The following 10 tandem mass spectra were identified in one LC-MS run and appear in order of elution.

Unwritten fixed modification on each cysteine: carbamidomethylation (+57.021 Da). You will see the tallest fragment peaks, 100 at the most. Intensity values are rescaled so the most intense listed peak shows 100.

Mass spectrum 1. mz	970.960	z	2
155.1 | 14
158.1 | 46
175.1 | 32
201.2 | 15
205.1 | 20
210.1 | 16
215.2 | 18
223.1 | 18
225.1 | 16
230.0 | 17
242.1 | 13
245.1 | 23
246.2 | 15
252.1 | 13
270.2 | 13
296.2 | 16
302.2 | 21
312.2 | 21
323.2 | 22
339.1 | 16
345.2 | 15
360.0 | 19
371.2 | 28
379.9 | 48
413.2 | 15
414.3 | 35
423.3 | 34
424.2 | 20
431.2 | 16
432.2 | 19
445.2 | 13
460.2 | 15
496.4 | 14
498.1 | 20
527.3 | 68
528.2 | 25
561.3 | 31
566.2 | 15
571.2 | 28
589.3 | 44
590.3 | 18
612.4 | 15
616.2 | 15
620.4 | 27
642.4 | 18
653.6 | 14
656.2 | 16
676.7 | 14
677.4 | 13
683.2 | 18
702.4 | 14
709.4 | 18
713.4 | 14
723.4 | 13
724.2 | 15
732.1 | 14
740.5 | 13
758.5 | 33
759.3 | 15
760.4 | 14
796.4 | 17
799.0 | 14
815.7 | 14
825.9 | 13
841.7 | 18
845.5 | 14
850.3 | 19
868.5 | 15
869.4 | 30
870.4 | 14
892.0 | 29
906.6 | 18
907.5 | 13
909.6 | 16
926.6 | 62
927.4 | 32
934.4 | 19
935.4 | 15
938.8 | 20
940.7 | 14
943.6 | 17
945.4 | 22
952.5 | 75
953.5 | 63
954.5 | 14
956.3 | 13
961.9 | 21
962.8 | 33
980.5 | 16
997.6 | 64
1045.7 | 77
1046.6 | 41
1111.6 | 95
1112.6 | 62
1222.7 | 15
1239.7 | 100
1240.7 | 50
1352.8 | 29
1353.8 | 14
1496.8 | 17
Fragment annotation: 1239.7 = y11, 1111.6 = y10, 527.3 = y4, 997.6 = y9, 926.6 = y8, 1112.6 = y10+i, 1240.7 = y11+i, 589.3 = b6, 423.3 = y3-NH3, 962.8 = precursor-NH3²⁺, 175.1 = y1, 927.4 = y8+i, 561.3 = a6, 869.4 = y7, 892.0 = y16²⁺, 1352.8 = y12, 571.2 = b6-H2O, 620.4 = y11²⁺, 528.2 = y4+i, 312.2 = y2, 961.9 = precursor-H2O²⁺, 432.2 = a5, 590.3 = b6+i, 642.4 = y5, 230.0 = b3, 980.5 = y9-NH3, 460.2 = b5, 345.2 = b4, 702.4 = b7, 870.4 = y7+i, 1353.8 = y12+i, 799.0 = y14²⁺
Peptide matches:
1. SAADDEIKNAGNLDSQHR: very strong, 99%
Measured neutral mass: 1939.905 Da

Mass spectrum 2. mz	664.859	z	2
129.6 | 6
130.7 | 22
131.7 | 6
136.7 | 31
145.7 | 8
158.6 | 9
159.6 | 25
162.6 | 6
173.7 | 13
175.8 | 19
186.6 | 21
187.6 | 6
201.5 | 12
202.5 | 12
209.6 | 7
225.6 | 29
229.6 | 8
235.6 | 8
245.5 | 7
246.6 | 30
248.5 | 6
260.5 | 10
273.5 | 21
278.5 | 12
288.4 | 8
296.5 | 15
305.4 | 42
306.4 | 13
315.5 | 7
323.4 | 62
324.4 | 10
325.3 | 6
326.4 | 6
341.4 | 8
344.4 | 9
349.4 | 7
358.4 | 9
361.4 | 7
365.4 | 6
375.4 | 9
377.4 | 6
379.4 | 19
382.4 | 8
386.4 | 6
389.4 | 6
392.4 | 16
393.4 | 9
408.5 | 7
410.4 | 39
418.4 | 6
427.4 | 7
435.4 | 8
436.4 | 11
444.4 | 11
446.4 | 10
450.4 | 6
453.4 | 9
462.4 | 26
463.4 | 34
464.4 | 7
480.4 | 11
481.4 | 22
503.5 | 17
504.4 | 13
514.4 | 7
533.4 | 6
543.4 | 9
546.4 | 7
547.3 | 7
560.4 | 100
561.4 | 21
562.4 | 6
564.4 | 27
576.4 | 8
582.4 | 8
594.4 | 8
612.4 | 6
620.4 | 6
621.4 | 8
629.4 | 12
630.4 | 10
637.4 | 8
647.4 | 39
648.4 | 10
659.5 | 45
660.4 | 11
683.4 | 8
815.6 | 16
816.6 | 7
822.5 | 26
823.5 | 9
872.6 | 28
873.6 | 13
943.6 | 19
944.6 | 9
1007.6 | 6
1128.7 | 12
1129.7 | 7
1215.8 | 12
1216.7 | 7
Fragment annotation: 463.4 = y9-H2O²⁺, 872.6 = y8, 943.6 = y9, 815.6 = y7, 873.6 = y8+i, 1215.8 = y13, 1128.7 = y12, 944.6 = y9+i, 514.4 = b7, 1129.7 = y12+i, 816.6 = y7+i, 1216.7 = y13+i
Peptide matches:
1. ISGGAAGPTIDELK: strong, 90%
Measured neutral mass: 1327.703 Da

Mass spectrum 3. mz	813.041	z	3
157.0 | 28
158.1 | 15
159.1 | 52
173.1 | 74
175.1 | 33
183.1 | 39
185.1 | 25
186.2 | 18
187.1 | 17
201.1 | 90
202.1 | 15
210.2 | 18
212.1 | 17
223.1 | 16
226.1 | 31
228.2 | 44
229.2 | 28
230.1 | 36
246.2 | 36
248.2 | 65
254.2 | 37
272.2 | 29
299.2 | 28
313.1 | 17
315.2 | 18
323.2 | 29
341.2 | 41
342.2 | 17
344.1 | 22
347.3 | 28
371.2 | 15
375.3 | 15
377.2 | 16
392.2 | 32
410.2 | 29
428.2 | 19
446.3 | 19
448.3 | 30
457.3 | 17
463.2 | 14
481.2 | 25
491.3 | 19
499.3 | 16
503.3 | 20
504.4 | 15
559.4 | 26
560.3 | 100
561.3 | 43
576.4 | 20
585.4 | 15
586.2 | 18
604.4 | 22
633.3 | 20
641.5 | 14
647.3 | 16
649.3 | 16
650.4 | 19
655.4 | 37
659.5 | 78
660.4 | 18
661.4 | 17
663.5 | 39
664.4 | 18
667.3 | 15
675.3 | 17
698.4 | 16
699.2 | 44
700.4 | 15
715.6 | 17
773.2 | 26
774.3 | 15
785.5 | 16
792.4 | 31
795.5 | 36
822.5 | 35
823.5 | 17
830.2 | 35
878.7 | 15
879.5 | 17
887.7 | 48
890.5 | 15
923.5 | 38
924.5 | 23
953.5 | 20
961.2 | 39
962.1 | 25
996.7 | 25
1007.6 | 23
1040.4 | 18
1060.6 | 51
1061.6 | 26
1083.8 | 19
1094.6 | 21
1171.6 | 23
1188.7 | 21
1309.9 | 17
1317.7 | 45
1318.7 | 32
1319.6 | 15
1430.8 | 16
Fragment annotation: 201.1 = b2, 659.5 = y11²⁺, 173.1 = a2, 248.2 = y2, 1060.6 = y9, 887.7 = y15²⁺, 1317.7 = y11, 341.2 = b4-H2O, 183.1 = b2-H2O, 663.5 = y6, 961.2 = y16²⁺, 923.5 = y8, 254.2 = b3-H2O, 830.2 = y14²⁺, 1318.7 = y11+i, 792.4 = y7, 448.3 = y4, 272.2 = b3, 347.3 = y3, 1061.6 = y9+i, 559.4 = y5-NH3, 773.2 = y13²⁺, 996.7 = y17²⁺, 1007.6 = b10, 924.5 = y8+i, 1171.6 = y10-NH3, 1188.7 = y10, 576.4 = y5, 1083.8 = y19²⁺, 428.2 = b5-H2O, 446.3 = b5, 1430.8 = y12, 499.3 = b6-H2O
Peptide matches:
1. EAASSAFDNNIEQHMESQTVTK: very strong, 99%
Measured neutral mass: 2436.101 Da

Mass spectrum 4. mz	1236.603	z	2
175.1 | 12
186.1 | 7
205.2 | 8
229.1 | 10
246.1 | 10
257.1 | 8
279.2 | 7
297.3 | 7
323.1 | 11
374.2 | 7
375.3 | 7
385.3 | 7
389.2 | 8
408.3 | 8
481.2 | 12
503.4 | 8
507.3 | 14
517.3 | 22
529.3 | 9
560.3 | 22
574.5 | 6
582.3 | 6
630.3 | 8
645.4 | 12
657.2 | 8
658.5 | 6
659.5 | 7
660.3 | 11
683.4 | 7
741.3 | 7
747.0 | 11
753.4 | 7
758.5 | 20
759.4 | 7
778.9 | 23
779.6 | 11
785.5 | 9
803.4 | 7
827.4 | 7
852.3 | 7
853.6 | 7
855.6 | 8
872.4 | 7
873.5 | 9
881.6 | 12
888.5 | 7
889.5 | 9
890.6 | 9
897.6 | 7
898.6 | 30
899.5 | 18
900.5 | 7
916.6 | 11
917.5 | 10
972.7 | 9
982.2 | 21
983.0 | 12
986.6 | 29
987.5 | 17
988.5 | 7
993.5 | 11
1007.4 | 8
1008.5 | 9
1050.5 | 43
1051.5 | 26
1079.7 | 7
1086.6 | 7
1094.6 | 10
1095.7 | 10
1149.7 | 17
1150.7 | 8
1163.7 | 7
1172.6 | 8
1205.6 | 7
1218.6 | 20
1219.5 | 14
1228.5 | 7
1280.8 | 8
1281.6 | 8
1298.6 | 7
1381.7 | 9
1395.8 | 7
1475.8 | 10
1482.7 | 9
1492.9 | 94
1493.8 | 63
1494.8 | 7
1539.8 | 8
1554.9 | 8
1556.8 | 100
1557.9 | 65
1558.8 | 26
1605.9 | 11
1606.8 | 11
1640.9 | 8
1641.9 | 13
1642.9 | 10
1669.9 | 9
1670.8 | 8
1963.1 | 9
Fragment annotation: 1556.8 = y14, 1557.9 = y14+i, 1050.5 = y9, 898.6 = b9-H2O, 1051.5 = y9+i, 778.9 = y14²⁺, 1149.7 = y10, 175.1 = y1, 916.6 = b9, 529.3 = b6-H2O, 1669.9 = y15, 785.5 = b8-H2O, 1150.7 = y10+i, 503.4 = y4, 1539.8 = y14-NH3, 657.2 = b7-H2O, 1670.8 = y15+i, 803.4 = b8, 374.2 = y3, 888.5 = a9, 658.5 = b7-NH3
Peptide matches:
1. GTPYGAQQLPPNVVPSSM[+15.9949]EEAQR: strong, 90%
Measured neutral mass: 2471.191 Da

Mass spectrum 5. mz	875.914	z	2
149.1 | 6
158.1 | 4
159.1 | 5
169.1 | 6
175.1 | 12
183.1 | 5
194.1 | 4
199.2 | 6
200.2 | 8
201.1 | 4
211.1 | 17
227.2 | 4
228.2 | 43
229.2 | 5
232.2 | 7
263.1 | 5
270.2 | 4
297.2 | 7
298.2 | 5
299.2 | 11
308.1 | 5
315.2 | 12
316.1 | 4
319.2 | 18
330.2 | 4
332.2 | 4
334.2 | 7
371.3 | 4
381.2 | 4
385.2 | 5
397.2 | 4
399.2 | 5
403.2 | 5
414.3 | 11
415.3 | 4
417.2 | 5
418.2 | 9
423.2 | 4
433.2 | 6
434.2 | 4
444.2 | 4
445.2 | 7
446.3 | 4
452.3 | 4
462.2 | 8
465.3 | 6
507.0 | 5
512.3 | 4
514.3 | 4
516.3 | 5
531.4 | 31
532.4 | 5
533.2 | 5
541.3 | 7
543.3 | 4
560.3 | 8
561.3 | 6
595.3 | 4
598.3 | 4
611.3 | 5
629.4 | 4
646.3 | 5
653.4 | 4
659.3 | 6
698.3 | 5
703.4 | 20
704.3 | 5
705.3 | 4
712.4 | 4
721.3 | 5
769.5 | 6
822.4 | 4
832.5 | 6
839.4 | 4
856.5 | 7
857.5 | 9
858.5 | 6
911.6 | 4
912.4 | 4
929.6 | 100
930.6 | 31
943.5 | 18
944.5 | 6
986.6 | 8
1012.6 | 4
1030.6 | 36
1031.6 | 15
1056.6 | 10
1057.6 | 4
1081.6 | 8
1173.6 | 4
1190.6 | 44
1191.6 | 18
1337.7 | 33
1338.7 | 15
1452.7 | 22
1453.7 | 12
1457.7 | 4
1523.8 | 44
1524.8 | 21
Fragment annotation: 929.6 = y9, 1523.8 = y14, 1190.6 = y11, 228.2 = b2, 1030.6 = y10, 1337.7 = y12, 930.6 = y9+i, 531.4 = y5, 1452.7 = y13, 1524.8 = y14+i, 703.4 = y7, 319.2 = y3, 1191.6 = y11+i, 211.1 = b2-NH3, 1338.7 = y12+i, 1031.6 = y10+i, 1453.7 = y13+i, 175.1 = y1, 414.3 = b4, 299.2 = b3, 418.2 = y4, 200.2 = a2, 232.2 = y2, 465.3 = y9²⁺, 561.3 = b5, 832.5 = y8, 533.2 = a5, 646.3 = y6, 532.4 = y5+i, 721.3 = b6, 397.2 = b4-NH3, 912.4 = y9-NH3, 1012.6 = y10-H2O, 415.3 = b4+i, 158.1 = y1-NH3, 911.6 = y9-H2O, 543.3 = b5-H2O, 822.4 = b7, 514.3 = y5-NH3, 1173.6 = y11-NH3, 629.4 = y6-NH3
Peptide matches:
1. VQADFCTPEGDLVSGR: very strong, 99%
Measured neutral mass: 1749.813 Da

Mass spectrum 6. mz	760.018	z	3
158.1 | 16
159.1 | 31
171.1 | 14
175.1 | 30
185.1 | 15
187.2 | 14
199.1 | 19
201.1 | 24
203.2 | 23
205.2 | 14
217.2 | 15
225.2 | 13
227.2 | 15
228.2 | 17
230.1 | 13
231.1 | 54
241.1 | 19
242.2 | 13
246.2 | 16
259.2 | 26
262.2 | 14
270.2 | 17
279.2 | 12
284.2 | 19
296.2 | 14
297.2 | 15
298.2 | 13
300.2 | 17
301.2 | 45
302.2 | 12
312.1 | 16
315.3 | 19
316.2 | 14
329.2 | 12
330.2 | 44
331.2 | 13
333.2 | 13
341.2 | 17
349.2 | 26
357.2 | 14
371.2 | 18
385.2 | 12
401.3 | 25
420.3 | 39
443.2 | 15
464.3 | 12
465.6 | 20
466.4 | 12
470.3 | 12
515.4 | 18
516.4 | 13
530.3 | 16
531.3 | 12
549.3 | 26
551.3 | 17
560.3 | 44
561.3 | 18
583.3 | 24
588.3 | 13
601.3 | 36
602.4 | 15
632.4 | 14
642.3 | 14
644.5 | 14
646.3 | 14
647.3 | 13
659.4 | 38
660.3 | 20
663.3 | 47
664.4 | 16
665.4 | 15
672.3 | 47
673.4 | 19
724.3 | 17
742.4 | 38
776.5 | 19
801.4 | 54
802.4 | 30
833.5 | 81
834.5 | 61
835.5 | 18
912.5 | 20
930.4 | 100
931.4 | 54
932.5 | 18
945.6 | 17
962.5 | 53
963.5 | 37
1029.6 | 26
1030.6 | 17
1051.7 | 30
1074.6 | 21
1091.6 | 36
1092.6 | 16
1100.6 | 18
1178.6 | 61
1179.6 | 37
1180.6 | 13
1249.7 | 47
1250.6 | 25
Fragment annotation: 930.4 = b9, 833.5 = y8, 1178.6 = y11, 801.4 = b8, 931.4 = b9+i, 962.5 = y9, 672.3 = b7, 663.3 = y6, 1249.7 = y12, 301.2 = b6²⁺, 420.3 = y4, 1179.6 = y11+i, 963.5 = y9+i, 601.3 = b6, 1091.6 = y10, 175.1 = y1, 802.4 = b8+i, 549.3 = y5, 1029.6 = b10, 349.2 = y3, 1250.6 = y12+i, 401.3 = b8²⁺, 583.3 = b6-H2O, 912.5 = b9-H2O, 776.5 = y7, 673.4 = b7+i, 1100.6 = b11, 515.4 = b10²⁺, 1030.6 = b10+i, 664.4 = y6+i, 530.3 = b5, 158.1 = y1-NH3, 1092.6 = y10+i, 602.4 = b6+i, 443.2 = b4, 262.2 = y2, 296.2 = b3, 225.2 = b2
Peptide matches:
1. HSAFSAAEEVASEEGLNEASSR: very strong, 99%
Measured neutral mass: 2277.032 Da

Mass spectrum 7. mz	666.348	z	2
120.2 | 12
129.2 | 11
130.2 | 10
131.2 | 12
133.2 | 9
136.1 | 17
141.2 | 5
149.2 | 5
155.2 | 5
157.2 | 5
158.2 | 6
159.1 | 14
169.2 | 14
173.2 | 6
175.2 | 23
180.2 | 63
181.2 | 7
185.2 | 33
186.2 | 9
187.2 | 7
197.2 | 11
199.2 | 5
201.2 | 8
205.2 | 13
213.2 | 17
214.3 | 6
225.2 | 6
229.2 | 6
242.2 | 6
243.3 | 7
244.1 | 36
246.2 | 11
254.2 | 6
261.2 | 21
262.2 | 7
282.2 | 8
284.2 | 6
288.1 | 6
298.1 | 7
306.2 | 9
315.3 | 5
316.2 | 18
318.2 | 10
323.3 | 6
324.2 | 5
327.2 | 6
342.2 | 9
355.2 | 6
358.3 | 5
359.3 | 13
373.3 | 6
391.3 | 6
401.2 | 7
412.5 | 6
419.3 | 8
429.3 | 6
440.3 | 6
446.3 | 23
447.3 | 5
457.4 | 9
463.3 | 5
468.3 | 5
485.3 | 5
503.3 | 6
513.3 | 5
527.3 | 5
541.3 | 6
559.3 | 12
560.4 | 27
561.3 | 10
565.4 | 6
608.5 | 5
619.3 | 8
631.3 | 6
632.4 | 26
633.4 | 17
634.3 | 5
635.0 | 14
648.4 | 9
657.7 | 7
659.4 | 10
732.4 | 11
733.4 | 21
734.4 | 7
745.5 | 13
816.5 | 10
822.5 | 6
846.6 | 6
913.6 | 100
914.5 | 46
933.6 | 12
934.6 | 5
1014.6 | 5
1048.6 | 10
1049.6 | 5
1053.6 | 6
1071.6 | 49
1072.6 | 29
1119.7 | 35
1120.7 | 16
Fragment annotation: 913.6 = y8, 1071.6 = y10, 914.5 = y8+i, 1072.6 = y10+i, 632.4 = y5, 446.3 = y4, 175.2 = y1, 261.2 = b2, 159.1 = imm(W), 359.3 = y3, 745.5 = y6, 318.2 = b3, 816.5 = y7, 457.4 = y8²⁺, 342.2 = y3-NH3, 419.3 = b4, 243.3 = b2-H2O, 401.2 = b4-H2O, 429.3 = y4-NH3, 158.2 = y1-NH3, 373.3 = y6²⁺, 391.3 = a4, 447.3 = y4+i, 157.2 = y1-H2O, 1014.6 = y9
Peptide matches:
1. LM[+15.9949]GTPALWSPSR: very strong, 99%
Measured neutral mass: 1330.681 Da

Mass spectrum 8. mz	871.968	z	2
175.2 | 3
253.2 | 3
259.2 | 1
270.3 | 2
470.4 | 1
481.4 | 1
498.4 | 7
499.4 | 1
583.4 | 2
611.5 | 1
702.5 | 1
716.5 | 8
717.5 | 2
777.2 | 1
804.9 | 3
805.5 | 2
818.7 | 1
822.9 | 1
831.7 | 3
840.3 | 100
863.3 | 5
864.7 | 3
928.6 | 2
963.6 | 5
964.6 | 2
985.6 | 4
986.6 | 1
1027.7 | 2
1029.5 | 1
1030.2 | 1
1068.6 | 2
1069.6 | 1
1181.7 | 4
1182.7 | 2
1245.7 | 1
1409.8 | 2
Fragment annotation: 716.5 = y7, 498.4 = b4, 863.3 = precursor-H2O²⁺, 985.6 = y10, 831.7 = y8, 175.2 = y1, 253.2 = b2-NH3, 1027.7 = b9, 717.5 = y7+i, 481.4 = b4-NH3, 611.5 = b5, 986.6 = y10+i, 499.4 = b4+i
Peptide matches:
1. LRLDLM[+15.9949]GPDALANATR: very strong, 99%
Measured neutral mass: 1741.921 Da

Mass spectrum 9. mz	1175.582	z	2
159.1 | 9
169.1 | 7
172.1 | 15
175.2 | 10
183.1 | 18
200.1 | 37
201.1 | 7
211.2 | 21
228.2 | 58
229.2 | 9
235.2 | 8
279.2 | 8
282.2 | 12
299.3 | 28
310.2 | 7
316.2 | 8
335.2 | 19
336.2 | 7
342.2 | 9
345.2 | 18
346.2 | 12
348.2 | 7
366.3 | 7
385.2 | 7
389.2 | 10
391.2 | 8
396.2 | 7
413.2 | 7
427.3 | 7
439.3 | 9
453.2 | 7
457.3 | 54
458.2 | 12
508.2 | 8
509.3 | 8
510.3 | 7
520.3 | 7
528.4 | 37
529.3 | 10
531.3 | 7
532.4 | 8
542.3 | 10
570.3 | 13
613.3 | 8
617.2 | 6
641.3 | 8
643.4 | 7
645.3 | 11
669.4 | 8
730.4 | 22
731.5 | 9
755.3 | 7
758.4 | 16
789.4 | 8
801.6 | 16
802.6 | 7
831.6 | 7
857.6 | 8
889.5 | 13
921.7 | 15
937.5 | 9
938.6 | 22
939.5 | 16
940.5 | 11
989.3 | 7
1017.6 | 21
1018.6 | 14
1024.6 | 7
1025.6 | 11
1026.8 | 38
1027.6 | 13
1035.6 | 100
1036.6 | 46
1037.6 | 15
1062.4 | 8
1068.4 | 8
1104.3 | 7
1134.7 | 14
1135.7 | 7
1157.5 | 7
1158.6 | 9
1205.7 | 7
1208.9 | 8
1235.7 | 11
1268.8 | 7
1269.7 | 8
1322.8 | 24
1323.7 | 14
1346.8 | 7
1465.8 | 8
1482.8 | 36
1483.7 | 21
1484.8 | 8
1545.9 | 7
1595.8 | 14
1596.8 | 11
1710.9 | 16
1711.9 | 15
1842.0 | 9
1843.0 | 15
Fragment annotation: 1035.6 = y9, 228.2 = b2, 1036.6 = y9+i, 1026.8 = y18²⁺, 200.1 = a2, 528.4 = y4, 1482.8 = y13, 299.3 = b3, 1322.8 = y12, 730.4 = y6, 938.6 = y8, 1017.6 = y9-H2O or y18-H2O²⁺, 211.2 = b2-NH3, 1483.7 = y13+i, 939.5 = y8+i, 1710.9 = y15, 801.6 = y7, 1711.9 = y15+i, 921.7 = y16²⁺, 1134.7 = y10, 1323.7 = y12+i, 1595.8 = y14, 282.2 = b3-NH3, 1235.7 = y11, 1596.8 = y14+i, 529.3 = y4+i, 731.5 = y6+i, 1842.0 = y16, 509.3 = b5, 1465.8 = y13-NH3, 1062.4 = y19²⁺, 391.2 = y3, 396.2 = b4, 802.6 = y7+i, 1135.7 = y10+i, 643.4 = y5
Peptide matches:
1. NIAPIMDICSTVPHASDHLMK: very strong, 99%
Measured neutral mass: 2349.149 Da

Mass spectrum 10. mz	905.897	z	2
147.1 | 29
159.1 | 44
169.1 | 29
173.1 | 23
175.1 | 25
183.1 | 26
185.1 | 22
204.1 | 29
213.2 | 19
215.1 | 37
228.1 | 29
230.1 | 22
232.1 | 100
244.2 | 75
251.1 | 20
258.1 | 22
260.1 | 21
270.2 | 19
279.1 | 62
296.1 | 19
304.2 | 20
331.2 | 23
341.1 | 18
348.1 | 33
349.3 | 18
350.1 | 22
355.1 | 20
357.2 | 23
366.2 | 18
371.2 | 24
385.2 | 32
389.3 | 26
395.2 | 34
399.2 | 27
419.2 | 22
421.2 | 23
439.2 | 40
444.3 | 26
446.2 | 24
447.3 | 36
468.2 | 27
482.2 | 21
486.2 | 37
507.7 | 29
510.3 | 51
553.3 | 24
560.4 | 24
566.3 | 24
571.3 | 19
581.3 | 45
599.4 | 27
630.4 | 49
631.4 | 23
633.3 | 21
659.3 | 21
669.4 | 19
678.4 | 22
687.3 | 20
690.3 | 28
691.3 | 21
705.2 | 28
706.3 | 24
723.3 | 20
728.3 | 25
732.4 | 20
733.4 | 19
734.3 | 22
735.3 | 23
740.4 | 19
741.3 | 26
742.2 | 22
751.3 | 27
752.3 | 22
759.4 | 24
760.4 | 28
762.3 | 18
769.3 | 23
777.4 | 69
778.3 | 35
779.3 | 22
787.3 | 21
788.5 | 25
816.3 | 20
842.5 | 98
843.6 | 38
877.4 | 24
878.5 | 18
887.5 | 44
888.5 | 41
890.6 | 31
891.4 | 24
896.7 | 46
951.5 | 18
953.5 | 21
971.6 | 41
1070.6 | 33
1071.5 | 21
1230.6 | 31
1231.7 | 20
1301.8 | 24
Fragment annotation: 232.1 = b2, 842.5 = y7, 244.2 = y2, 510.3 = b4, 630.4 = y5, 896.7 = precursor-H2O²⁺, 581.3 = b5, 159.1 = imm(W), 971.6 = y8, 843.6 = y7+i, 486.2 = y8²⁺, 395.2 = b3, 1070.6 = y9, 1230.6 = y10, 204.1 = a2, 147.1 = y1, 444.3 = y4, 741.3 = b6, 553.3 = a5, 1301.8 = y11, 357.2 = y3, 631.4 = y5+i, 953.5 = y8-H2O, 482.2 = a4, 1071.5 = y9+i, 723.3 = b6-H2O, 1231.7 = y10+i
Peptide matches:
1. ACYDACVEPDWSLPK: very strong, 99%
Measured neutral mass: 1809.779 Da

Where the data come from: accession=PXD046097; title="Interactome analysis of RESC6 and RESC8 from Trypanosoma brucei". This sample is of Trypanosoma brucei origin. Recorded for this sample: strain: procyclic form 29-13; material: mitochondrial extract; extract: streptavidin pulldown of biotinylated proteins; genotype: RESC8-TurboID, RESC14 RNAi. The peptides come from proteins digested with trypsin. Measured on Orbitrap Fusion Lumos (HCD). Low-resolution MS/MS; allow 0.5 m/z on fragment masses.